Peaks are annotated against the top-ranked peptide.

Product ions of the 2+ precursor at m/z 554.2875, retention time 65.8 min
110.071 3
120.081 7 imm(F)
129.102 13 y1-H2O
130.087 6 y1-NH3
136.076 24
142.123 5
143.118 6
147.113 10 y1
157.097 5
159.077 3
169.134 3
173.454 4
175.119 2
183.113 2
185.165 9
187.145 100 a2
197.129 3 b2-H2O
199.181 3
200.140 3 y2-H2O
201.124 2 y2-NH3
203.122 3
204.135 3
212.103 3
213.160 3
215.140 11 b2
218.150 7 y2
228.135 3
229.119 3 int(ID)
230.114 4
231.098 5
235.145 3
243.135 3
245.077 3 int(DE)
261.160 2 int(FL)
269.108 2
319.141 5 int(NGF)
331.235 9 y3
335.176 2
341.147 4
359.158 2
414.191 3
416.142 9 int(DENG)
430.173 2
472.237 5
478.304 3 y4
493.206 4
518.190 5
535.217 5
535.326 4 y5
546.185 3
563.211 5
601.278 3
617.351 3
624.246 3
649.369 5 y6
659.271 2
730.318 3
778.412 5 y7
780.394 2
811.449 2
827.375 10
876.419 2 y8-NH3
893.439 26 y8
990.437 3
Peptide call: TIDENGFLAK
Confidence: 99%
Modifications: none; Molecular formula: C49H78N12O17; Bonds covered: 8 of 9; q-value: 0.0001; Protein: Inner membrane protein CreD (HMPREF0397_1237, D5RDF2); Taxon: Fusobacterium nucleatum; Residues the ladder does not order: T1-I2

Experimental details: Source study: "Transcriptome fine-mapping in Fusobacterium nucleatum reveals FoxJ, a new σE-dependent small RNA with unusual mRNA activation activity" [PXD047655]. In terms of species, the sample is from Fusobacterium nucleatum subsp. nucleatum ATCC 23726. The sample: strain: ATCC 23726; material: cells; genome: NZ_CP028109.1. Protease used: trypsin. Which instrument and fragmentation? Orbitrap Fusion and HCD.